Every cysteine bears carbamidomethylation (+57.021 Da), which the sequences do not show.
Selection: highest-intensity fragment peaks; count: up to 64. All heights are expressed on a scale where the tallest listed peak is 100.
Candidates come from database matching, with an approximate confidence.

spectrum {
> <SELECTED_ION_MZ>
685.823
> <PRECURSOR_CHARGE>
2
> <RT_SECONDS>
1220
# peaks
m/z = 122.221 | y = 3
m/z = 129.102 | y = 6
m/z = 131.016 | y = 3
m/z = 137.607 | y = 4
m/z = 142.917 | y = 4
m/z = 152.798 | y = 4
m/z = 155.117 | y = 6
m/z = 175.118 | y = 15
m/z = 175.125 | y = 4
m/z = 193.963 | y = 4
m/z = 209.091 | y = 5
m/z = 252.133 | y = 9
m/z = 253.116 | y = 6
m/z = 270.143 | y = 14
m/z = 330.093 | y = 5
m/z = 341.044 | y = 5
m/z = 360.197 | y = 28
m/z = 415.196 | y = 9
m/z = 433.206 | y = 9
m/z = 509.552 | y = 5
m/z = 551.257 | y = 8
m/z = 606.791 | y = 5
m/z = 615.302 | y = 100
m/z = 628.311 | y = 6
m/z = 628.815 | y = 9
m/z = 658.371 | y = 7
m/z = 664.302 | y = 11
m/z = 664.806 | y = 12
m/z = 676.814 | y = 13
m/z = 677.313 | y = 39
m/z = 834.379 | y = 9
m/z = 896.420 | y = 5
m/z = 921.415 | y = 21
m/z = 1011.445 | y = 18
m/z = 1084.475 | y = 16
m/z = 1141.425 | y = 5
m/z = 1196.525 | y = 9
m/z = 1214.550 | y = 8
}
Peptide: (+26)-DKYSGYRDNAR (confidence 80%); else other (confidence 20%)
Fragment ions:
175.118 → y1
252.133 → b2-H2O
253.116 → b2-NH3
270.143 → b2
360.197 → y3
415.196 → b3-H2O
433.206 → b3
551.257 → y9^2
606.791 → y10-NH3^2
615.302 → y10^2
676.814 → p-H2O^2
677.313 → p-NH3^2
834.379 → y7-NH3
896.420 → b7
921.415 → y8-NH3
1011.445 → b8
1084.475 → y9-NH3
1196.525 → b10

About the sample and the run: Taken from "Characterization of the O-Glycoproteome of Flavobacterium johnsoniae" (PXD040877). Sample origin: Flavobacterium johnsoniae UW101. Sample details: strain: UW101; extract: SDS-PAGE gel bands, trypsin digest. Proteolytic enzyme: trypsin. The data come from Orbitrap Fusion Lumos.